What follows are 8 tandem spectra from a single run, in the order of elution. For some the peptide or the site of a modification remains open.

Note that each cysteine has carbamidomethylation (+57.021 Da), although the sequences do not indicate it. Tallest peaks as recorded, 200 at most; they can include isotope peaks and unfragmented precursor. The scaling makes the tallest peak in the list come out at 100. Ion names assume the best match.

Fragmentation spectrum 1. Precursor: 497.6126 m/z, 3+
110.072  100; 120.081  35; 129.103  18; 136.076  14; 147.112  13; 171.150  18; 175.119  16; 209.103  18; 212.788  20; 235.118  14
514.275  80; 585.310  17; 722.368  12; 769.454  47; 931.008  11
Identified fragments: 175.119 y1 +R, 514.275 y5, 585.310 y6 +A, 722.368 y7 +H, 769.454 b7, 209.103 int. HA, 110.072 immonium H
Proposed peptide: RADVITLHAPGGQR
Confidence: good
Could also be: none close
Calculated mass: 1489.8114 Da

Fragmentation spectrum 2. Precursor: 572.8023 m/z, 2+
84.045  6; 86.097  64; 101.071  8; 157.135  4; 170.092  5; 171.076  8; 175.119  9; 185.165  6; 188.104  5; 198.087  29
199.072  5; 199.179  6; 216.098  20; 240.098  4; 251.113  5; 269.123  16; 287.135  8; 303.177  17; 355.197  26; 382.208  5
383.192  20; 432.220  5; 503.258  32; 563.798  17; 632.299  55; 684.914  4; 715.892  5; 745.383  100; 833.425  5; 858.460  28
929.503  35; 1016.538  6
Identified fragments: 175.119 y1 +R, 303.177 y3 +GA, 432.220 y4 +E, 503.258 y5 +A, 632.299 y6 +E, 745.383 y7 +L, 858.460 y8 +I, 929.503 y9 +A, 1016.538 y10 +S, 216.098 b2 +QS, 287.135 b3 +A, 198.087 b2-H2O, 199.072 b2-NH3, 269.123 b3-H2O, 382.208 b4-H2O, 383.192 b4-NH3, 101.071 a1, 188.104 a2, 563.798 precursor-H2O++, 84.045 immonium E-H2O, 86.097 immonium L/I
Proposed peptide: QSAILEAEGAR
Confidence: firm
Could also be: none close
Calculated mass: 1143.5884 Da

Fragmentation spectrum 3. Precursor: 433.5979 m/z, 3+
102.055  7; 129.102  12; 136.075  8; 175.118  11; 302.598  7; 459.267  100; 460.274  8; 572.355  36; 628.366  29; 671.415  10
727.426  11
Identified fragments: 175.118 y1 +R, 459.267 y4 +GNL, 572.355 y5 +I, 671.415 y6 +V, 628.366 b6, 727.426 b7 +V, 102.055 immonium E, 460.274 y4 iso1
Proposed peptide: VKVTAEVIGNLR
Confidence: good
Could also be: none close
Calculated mass: 1297.7718 Da

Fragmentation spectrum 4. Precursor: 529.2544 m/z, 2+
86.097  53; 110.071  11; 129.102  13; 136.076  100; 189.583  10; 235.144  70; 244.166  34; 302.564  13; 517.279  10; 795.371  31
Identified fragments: 244.166 y2 +PK, 517.279 y4 +WS, 795.371 y6 +YD, 129.102 y1-H2O, 235.144 a2, 136.076 immonium Y
Proposed peptide: YVYDWSPK
Confidence: good
Could also be: none close
Calculated mass: 1056.4916 Da

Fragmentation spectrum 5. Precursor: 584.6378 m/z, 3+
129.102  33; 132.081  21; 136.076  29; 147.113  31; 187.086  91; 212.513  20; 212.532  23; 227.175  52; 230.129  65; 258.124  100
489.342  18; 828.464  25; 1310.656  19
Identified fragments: 147.113 y1 +K, 489.342 y4 +TLK, 1310.656 y11, 258.124 b2 +AW, 129.102 y1-H2O, 230.129 a2, 136.076 immonium Y
Proposed peptide: AWLADSDYNQVTLKK
Confidence: good
Could also be: none close
Calculated mass: 1750.8890 Da

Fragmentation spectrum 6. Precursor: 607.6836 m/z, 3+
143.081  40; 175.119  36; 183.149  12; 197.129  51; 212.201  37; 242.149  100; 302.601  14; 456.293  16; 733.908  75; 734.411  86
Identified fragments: 175.119 y1 +R, 456.293 y4 +PLA, 733.908 y13++, 143.081 b2 +AA, 242.149 b3 +V, 734.411 y13++ iso1
Proposed peptide: AAVLPLSRNENLSPLAR
Confidence: good
Could also be: none close
Calculated mass: 1820.0268 Da

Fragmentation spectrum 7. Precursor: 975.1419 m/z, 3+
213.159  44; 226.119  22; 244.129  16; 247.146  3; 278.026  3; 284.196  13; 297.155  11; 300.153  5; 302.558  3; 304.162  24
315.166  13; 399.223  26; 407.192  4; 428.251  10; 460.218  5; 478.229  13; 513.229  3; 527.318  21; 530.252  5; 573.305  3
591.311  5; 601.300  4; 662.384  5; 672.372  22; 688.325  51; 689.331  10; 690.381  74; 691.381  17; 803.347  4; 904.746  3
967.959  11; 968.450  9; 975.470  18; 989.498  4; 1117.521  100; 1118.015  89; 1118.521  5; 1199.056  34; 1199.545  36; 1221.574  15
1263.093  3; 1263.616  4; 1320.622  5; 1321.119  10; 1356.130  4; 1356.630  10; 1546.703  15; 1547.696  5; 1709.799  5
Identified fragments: 304.162 y2 +ER, 530.252 y4 +PE, 601.300 y5 +A, 688.325 y6 +S, 803.347 y7 +D, 1221.574 y11, 967.959 y17++, 1117.521 y20++ +PSD, 1199.056 y21++ +Y, 1263.093 y22++ +K, 1320.622 y23++ +D, 1356.130 y24++ +A, 213.159 b2 +VL, 284.196 b3 +A, 399.223 b4 +D, 527.318 b5 +K, 690.381 b6 +Y, 989.498 b9 +PSD, 513.229 y4-NH3, 672.372 b6-H2O, 662.384 a6, 244.129 int. DK, 300.153 int. LAD, 315.166 int. ADK, 407.192 int. DKY, 428.251 int. LADK, 478.229 int. ADKY, 689.331 y6 iso1, 691.381 b6 iso1, 1118.015 y20++ iso1, 1118.521 y20++ iso2, 1321.119 y23++ iso1, 1356.630 y24++ iso1
Proposed peptide: VLADKYPSDTNVQRDFASIDSAPEER
Confidence: good
Could also be: none close
Calculated mass: 2922.3995 Da

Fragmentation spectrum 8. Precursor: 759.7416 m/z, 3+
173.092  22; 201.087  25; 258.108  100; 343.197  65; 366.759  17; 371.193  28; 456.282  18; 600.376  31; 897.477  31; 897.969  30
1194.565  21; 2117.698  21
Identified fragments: 600.376 y6, 897.477 y17++, 201.087 b2 +AE, 258.108 b3 +G, 371.193 b4 +L, 173.092 a2, 343.197 a4
Proposed peptide: AEGLLPEQDGSRVPLDAPVSVK
Confidence: tentative
Could also be: none close

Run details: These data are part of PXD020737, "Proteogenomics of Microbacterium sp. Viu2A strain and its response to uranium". The origin of the sample is Microbacterium sp. Recorded for this sample: strain: Viu2A. Peptides were produced with trypsin as the protease. Acquisition instrument: Q Exactive HF.